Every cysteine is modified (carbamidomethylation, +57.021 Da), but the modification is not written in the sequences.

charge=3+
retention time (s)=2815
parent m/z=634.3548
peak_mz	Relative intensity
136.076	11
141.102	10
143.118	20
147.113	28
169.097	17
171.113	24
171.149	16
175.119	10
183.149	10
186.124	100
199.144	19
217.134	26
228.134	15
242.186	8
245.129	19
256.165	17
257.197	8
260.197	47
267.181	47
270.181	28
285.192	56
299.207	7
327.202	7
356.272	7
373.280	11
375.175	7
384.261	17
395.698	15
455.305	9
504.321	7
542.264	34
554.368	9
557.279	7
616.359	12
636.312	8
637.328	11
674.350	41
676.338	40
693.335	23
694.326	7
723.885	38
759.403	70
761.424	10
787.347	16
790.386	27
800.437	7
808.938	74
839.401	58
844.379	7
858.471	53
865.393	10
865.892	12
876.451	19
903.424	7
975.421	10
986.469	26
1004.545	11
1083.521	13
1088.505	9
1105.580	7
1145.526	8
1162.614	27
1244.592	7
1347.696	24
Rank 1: GKVVAVGQGTKDEQMILK
Chance of being right: 99%
Modifications: none
Precursor error: -1.4 ppm
Matched intensity: 63%
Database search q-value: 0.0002
Protein match: Co-chaperonin GroES (groS, D8DZI5)
Residues: 37-54
Observed mass: 1900.043 Da
Marked peaks: 143.118 -> int. VA-CO | 147.113 -> y(1) | 169.097 -> b(2)-NH3 | 171.113 -> int. VA | 171.149 -> int. VV-CO | 186.124 -> b(2) | 199.144 -> int. VV | 228.134 -> int. AVG | 242.186 -> y(2)-H2O | 257.197 -> a(3) | 260.197 -> y(2) | 267.181 -> b(3)-H2O | 270.181 -> int. VVA | 285.192 -> b(3) | 327.202 -> int. VAVG | 373.280 -> y(3) | 384.261 -> b(4) | 504.321 -> y(4) | 554.368 -> b(6) | 637.328 -> y(11)-NH3++ | 674.350 -> y(12)++ | 723.885 -> y(13)++ | 759.403 -> y(14)++ | 761.424 -> y(6) | 808.938 -> y(15)++ | 858.471 -> y(16)++ | 876.451 -> y(7) | 1004.545 -> y(8) | 1162.614 -> y(10) | 1347.696 -> y(12)

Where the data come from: Biological source: Segatella baroniae B14. The sample: strain: B14; material: cells; medium: M2-B. Digestion enzyme: trypsin. Data were collected with HCD fragmentation on Q Exactive HF.